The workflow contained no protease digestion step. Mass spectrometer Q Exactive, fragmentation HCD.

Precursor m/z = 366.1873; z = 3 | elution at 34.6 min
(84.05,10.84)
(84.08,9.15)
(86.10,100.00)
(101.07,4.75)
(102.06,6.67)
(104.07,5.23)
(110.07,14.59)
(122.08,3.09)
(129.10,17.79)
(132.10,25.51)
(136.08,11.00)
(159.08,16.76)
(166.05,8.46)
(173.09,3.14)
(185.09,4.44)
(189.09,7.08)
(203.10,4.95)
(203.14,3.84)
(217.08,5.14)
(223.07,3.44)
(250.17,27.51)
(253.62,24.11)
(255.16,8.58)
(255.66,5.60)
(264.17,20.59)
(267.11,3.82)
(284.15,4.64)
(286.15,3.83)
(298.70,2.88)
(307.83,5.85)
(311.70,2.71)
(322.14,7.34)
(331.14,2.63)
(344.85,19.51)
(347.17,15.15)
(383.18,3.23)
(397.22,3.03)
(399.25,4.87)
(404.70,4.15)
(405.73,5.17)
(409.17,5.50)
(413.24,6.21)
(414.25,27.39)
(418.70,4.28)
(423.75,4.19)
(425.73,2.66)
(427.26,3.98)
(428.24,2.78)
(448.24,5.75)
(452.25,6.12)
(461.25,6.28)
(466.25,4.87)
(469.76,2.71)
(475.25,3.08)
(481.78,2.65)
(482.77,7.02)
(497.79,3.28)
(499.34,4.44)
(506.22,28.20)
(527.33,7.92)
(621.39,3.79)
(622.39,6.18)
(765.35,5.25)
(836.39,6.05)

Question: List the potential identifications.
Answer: REKLPSYGM(+15.99) (prob. 99%)

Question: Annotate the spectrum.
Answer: 166.05 (y1 +M(+15.99)); 223.07 (y2 +G); 286.15 (b2 +RE); 414.25 (b3 +K); 527.33 (b4 +L); 264.17 (b4++); 466.25 (b8++); 159.08 (y2-CH4SO); 322.14 (y3-CH4SO); 409.17 (y4-CH4SO); 506.22 (y5-CH4SO); 397.22 (b3-NH3); 255.16 (b4-H2O++); 255.66 (b4-NH3++); 499.34 (a4); 344.85 (precursor-CH4SO+++); 84.05 (immonium E-H2O); 84.08 (immonium K-NH3); 86.10 (immonium L/I); 102.06 (immonium E); 136.08 (immonium Y)

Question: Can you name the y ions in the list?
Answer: y1 and y2.